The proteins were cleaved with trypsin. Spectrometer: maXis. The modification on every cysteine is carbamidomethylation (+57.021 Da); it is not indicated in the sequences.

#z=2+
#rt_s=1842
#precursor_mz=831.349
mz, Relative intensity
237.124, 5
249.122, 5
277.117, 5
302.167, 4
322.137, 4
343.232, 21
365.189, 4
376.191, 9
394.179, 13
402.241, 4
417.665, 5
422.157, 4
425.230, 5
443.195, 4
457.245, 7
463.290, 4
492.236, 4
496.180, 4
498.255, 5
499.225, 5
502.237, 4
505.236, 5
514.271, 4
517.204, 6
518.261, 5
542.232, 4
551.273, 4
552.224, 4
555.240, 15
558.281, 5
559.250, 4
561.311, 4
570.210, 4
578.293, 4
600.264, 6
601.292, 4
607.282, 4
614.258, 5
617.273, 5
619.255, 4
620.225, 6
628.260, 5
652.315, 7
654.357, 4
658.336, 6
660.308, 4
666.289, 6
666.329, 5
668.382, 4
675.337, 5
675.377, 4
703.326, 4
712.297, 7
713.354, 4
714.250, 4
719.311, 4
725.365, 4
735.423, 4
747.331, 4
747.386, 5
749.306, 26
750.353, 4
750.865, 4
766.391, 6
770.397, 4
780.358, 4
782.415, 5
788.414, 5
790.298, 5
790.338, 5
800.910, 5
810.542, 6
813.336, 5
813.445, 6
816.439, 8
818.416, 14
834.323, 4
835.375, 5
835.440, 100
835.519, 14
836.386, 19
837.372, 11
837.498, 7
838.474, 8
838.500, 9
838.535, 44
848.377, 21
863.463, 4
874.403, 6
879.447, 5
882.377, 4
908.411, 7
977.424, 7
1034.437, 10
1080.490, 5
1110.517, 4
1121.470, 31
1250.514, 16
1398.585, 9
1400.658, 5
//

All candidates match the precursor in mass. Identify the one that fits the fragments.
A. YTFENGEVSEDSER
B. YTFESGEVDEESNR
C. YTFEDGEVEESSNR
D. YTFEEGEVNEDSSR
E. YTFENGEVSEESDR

Chosen: B (YTFESGEVDEESNR). The number of matched b and y ions is 3 for A, 9 for B, 3 for C, 2 for D and 3 for E.

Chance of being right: 99%
Peaks accounted for: 237.124 a2 | 376.191 y3 | 394.179 b3-H2O | 505.236 y4 | 600.264 a5 | 628.260 b5 | 749.306 y6 | 848.377 y7 | 977.424 y8 | 1034.437 y9 | 1121.470 y10 | 1250.514 y11